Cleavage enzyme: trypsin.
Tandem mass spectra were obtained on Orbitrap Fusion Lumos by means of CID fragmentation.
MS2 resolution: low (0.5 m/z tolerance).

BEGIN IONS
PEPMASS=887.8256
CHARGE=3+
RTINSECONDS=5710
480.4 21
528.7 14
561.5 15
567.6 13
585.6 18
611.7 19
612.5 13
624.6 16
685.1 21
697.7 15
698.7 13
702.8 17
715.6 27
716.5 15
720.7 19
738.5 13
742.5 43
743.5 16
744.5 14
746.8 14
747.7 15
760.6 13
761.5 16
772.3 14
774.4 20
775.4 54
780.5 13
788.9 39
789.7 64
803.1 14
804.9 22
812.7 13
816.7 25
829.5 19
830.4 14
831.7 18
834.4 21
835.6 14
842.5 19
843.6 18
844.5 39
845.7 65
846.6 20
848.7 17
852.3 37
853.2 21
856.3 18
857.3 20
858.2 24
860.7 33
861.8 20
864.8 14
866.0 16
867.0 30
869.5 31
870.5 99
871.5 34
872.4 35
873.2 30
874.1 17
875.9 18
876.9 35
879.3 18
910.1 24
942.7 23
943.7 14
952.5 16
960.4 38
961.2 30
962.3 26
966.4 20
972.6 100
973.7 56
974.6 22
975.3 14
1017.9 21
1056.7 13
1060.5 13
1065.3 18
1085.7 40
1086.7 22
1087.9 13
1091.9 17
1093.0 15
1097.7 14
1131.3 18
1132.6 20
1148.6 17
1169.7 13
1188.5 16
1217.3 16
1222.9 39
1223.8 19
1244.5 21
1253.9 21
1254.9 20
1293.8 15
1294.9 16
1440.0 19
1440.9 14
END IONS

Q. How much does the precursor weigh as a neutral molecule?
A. 2660.455 Da, i.e. (m/z − 1.00728) × 3.

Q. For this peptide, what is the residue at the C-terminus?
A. Residue: arginine (R).

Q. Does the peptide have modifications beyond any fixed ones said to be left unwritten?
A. Yes, modified as follows: a TMT 6/10/11-plex tag on the N-terminus.

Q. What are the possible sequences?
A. (+229.16)-HIFDSLLNAQAHIQESLNILR [secure, 99%]

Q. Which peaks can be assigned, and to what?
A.
  480.4 b(2)
  585.6 b(8)^2
  685.1 b(10)^2
  715.6 y(6)
  716.5 y(6) 13C
  720.7 b(11)^2
  742.5 b(4)
  743.5 b(4) 13C
  788.9 b(12)^2
  829.5 b(5)
  844.5 y(7)
  845.7 b(13)^2
  860.7 y(15)^2
  942.7 b(6)
  943.7 b(6) 13C
  960.4 y(17)^2
  972.6 y(8)
  973.7 y(8) 13C
  1017.9 b(16)^2 or y(18)^2
  1085.7 y(9)
  1086.7 y(9) 13C
  1091.9 y(19)^2
  1131.3 b(18)^2
  1169.7 b(8)
  1222.9 y(10)
  1244.5 b(20)^2
  1293.8 y(11)

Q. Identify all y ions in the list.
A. y6, y7, y8, y9, y10, y11, y15, y17 and y19.

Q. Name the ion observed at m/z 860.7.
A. At m/z 860.7 the ion is y(15)^2, which denotes the last 15 residues (LNAQAHIQESLNILR), charge 2+.